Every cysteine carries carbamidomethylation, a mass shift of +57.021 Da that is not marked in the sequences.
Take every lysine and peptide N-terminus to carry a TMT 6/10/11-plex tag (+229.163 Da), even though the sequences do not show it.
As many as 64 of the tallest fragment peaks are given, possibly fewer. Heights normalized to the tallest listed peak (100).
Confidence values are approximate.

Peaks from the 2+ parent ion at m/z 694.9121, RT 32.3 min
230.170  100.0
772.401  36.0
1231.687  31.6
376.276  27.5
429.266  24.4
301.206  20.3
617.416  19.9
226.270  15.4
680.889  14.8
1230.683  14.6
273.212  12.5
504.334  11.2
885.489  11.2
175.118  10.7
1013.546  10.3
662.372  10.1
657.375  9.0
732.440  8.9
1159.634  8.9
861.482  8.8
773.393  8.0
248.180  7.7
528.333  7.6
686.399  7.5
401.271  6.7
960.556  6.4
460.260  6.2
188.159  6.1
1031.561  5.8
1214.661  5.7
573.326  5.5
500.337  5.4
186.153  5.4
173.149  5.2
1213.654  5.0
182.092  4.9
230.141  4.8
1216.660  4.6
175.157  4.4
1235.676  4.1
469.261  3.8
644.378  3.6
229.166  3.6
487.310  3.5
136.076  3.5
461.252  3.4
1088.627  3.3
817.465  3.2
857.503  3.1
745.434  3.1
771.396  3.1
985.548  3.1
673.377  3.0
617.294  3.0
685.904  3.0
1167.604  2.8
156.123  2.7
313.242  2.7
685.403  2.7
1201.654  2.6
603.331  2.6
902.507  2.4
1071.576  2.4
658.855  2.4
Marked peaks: y1 +K at 376.276 | y2 +Q at 504.334 | y3 +L at 617.416 | y4 +D at 732.440 | y5 +E at 861.482 | y6 +V at 960.556 | b1 +A at 301.206 | b2 +Q at 429.266 | b3 +V at 528.333 | b4 +E at 657.375 | b5 +D at 772.401 | b6 +L at 885.489 | b7 +Q at 1013.546 | y2-NH3 at 487.310 | y7-NH3 at 1071.576 | a1 at 273.212 | a2 at 401.271 | a3 at 500.337 | a7 at 985.548 | prec-H2O++ at 685.904 | prec-NH3++ at 686.399 | tag ion at 230.170
Interpretation: AQVEDLQK, probability 0.99
PTMs: only the fixed ones
Elemental formula: C55[13C]8H107N13[15N]2O19
Calculated monoisotopic mass: 1387.8077 Da
Precursor error: +1.4 ppm
Matched intensity: 58%
Bond coverage: 7 of 7
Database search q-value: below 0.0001
Protein: Protein Hook homolog 2 (HOOK2, Q96ED9)
Location: 515-522
Taxon: Homo sapiens
Observed mass: 1387.810 Da
Stretches of unproven order: none

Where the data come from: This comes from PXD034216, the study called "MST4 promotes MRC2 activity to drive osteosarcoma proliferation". Sampled organism(s): Homo sapiens. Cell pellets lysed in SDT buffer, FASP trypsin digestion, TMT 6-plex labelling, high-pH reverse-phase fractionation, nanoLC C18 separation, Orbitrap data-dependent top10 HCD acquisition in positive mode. Recorded for this sample: strain: SaOS-2; material: osteosarcoma cells; tmt mix: MST4 overexpression and empty vector control, three replicates each. Digested with trypsin. Run on Orbitrap Fusion, fragmented with HCD.